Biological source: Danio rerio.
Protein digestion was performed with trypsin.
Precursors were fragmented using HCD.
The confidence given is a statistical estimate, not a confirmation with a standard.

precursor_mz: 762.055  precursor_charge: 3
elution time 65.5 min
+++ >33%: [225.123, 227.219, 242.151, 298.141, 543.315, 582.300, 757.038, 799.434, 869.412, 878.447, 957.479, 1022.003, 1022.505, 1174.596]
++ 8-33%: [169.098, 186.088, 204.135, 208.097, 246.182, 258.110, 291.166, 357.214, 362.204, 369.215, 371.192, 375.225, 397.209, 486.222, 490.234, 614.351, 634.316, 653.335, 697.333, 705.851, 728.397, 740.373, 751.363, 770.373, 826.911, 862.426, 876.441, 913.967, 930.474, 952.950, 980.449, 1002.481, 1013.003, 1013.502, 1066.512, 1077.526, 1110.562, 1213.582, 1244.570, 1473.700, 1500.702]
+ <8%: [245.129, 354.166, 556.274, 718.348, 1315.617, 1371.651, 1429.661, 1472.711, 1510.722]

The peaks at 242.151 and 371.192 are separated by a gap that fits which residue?
The spacing of 129.041 matches glutamate (E), whose residue mass is 129.043.

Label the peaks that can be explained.
y2 +VK	246.182
y3 +E	375.225
y5 +PA	543.315
y6 +A	614.351
y7 +N	728.397
y8 +A	799.434
y9 +M	930.474
y11 +PF	1174.596
y16++	878.447
y17++ +A	913.967
y18++ +S	957.479
y19++ +E	1022.003
b2 +LQ	242.151
b3 +E	371.192
b10	1110.562
y3-H2O	357.214
y19-H2O++	1013.003
b2-NH3	225.123
b3-NH3	354.166
b14-NH3++	770.373
int. AP	169.098
int. AN	186.088
int. PF	245.129
int. QE	258.110
int. PAE	298.141
int. PAEV	397.209
int. PNRVD	582.300
y19-H2O++ isotope	1013.502
y19++ isotope	1022.505

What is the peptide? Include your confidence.
LQESAPNRVDPFMANAPAEVK
Certainty: 0.99
Lower-ranked matches: nothing close

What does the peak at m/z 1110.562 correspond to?
The peak at m/z 1110.562 is assigned to b10, which represents the first 10 residues (LQESAPNRVD), charge 1+.

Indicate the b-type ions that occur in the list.
b2, b3 and b10.